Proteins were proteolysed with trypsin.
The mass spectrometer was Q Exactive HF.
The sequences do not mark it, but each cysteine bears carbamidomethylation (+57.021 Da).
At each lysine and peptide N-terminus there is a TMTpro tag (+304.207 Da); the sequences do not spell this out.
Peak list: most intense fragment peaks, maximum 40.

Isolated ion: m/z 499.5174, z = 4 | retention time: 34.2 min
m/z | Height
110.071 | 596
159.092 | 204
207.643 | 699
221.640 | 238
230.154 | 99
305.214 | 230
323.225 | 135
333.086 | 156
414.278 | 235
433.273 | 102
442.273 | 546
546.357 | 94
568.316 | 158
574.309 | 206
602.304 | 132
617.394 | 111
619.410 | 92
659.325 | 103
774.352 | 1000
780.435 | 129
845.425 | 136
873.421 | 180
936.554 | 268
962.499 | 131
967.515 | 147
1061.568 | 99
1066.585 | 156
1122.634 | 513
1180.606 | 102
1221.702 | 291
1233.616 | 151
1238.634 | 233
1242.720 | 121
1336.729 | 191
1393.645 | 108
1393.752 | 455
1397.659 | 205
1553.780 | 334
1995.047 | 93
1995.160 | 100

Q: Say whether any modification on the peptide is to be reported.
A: Modifications to report: none.

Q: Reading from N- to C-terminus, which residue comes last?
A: Arginine, R.

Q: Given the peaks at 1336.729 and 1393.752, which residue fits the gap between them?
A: The gap amounts to 57.023; the matching residue is glycine (G) at residue mass 57.021.

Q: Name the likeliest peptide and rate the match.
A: HCGDVWNTNKR, probability 99%

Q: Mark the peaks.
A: imm H = 110.071, imm W = 159.092, b(1)^2 = 221.640, cleaved tag = 305.214, internal CGD = 333.086, a(1) = 414.278, b(1) = 442.273, a(2) = 574.309, b(2) = 602.304, b(3) = 659.325, b(4) = 774.352, a(5) = 845.425, b(5) = 873.421, y(5) = 936.554, y(6) = 1122.634, y(7) = 1221.702, y(8) = 1336.729, y(9) = 1393.752, y(10) = 1553.780, precursor = 1995.047

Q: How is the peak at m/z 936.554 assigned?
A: m/z 936.554 is identified as y(5), representing the last 5 residues (NTNKR), charge 1+.